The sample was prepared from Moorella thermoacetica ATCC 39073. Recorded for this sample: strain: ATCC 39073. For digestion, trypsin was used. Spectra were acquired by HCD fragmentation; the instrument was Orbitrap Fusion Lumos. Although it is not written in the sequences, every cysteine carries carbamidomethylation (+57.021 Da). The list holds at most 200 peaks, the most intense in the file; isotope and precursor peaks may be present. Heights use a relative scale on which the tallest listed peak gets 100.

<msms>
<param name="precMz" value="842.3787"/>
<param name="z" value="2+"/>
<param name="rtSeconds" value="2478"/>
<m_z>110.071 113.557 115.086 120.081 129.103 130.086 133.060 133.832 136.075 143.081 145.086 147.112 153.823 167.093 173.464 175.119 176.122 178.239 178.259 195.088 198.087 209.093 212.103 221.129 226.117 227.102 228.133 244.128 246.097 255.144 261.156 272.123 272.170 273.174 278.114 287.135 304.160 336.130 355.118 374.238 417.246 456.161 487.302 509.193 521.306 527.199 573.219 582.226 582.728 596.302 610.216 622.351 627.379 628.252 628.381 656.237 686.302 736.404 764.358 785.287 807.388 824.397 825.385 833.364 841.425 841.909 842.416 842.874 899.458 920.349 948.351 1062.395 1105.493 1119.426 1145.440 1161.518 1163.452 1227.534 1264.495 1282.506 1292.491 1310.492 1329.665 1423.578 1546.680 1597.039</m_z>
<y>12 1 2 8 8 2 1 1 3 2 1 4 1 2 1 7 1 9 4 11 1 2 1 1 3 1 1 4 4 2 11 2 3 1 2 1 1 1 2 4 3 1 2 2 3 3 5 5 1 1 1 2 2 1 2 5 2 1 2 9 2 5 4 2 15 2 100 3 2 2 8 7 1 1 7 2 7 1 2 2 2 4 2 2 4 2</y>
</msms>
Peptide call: HGCTAEEYNTFLNK
Posterior probability: 99%
Not ruled out: -
Formula: C72H106N20O25S | Calculated monoisotopic mass: 1682.7359 Da | Mass error: +4.1 ppm | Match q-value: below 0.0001 | Measured neutral mass: 1682.743 Da | Order not shown by the fragments: none
Fragment matches: 110.071 is H immonium; 120.081 is F immonium; 129.103 is y1-H2O; 130.086 is y1-NH3; 136.075 is Y immonium; 147.112 is y1; 167.093 is a2; 195.088 is b2; 228.133 is int. LN; 244.128 is y2-NH3; 261.156 is y2; 278.114 is int. YN; 355.118 is b3; 374.238 is y3; 456.161 is b4; 509.193 is b5-H2O; 521.306 is y4; 527.199 is b5; 573.219 is b10-H2O++; 582.226 is b10++; 582.728 is b10++ isotope; 622.351 is y5; 628.252 is a6; 656.237 is b6; 736.404 is y6; 785.287 is b7; 833.364 is prec-H2O++; 899.458 is y7; 920.349 is a8; 948.351 is b8; 1062.395 is b9; 1145.440 is b10-H2O; 1163.452 is b10; 1282.506 is a11; 1292.491 is b11-H2O; 1310.492 is b11; 1423.578 is b12; 1546.680 is y13